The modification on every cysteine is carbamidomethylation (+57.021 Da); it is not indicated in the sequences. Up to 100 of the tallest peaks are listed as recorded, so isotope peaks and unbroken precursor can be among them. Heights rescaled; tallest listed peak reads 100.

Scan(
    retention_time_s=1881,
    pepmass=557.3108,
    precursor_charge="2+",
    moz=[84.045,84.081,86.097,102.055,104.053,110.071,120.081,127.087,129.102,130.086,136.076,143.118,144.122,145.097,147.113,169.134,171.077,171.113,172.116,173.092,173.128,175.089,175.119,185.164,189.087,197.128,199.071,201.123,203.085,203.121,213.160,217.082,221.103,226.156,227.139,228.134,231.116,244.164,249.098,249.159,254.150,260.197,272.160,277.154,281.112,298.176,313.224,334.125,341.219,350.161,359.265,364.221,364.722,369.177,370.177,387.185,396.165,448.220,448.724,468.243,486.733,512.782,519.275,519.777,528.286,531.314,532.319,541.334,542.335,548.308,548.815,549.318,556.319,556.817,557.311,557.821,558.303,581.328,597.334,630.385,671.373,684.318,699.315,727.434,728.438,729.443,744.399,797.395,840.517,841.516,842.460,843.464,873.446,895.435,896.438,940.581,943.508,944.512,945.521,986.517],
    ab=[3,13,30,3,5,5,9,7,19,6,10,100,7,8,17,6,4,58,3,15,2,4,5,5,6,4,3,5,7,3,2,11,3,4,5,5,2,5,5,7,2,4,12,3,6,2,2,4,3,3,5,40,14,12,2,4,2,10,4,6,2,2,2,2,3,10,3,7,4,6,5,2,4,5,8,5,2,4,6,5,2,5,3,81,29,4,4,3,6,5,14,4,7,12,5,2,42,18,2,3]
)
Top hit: AVTDPVGDVLK [0.99]
Modifications: none; Monoisotopic mass: 1112.6077 Da; Explained intensity: 71%; Bond coverage: 8 of 10; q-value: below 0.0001; Source protein: UBX domain-containing protein (NEZAVI_LOCUS14174, A0A9P0HQV9); Position in protein: 124-134; Organism: Nezara viridula; Stretches of unproven order: A1-V2, G7-D8
Assigned peaks:
147.113  y1 +K
260.197  y2 +L
359.265  y3 +V
531.314  y5 +GD
630.385  y6 +V
727.434  y7 +P
364.221  y7++
842.460  y8 +D
943.508  y9 +T
171.113  b2 +AV
272.160  b3 +T
387.185  b4 +D
129.102  y1-H2O
130.086  y1-NH3
512.782  y10-H2O++
254.150  b3-H2O
369.177  b4-H2O
143.118  a2
244.164  a3
548.308  prec-H2O++
557.311  prec++
169.134  internal PV-CO
173.128  internal VT-CO
185.164  internal VL-CO
189.087  internal TD-CO
197.128  internal PV
199.071  internal TD-H2O
201.123  internal VT
213.160  internal VL
217.082  internal TD
468.243  internal PVGDV
581.328  internal PVGDVL
84.081  imm K-NH3
86.097  imm L/I
144.122  a2 M+1
172.116  b2 M+1
364.722  y7++ M+1
370.177  b4-H2O M+1
532.319  y5 M+1
548.815  prec-H2O++ M+1
549.318  prec-H2O++ M+2
728.438  y7 M+1
729.443  y7 M+2
843.464  y8 M+1
944.512  y9 M+1
945.521  y9 M+2

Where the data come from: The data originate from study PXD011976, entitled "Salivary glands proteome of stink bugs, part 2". The sample originates from Nezara viridula. Recorded for this sample: material: salivary glands; sex and stage: mature female; extract: soluble protein extract, trypsin digest. Protease used: trypsin. The instrument was Q Exactive Plus.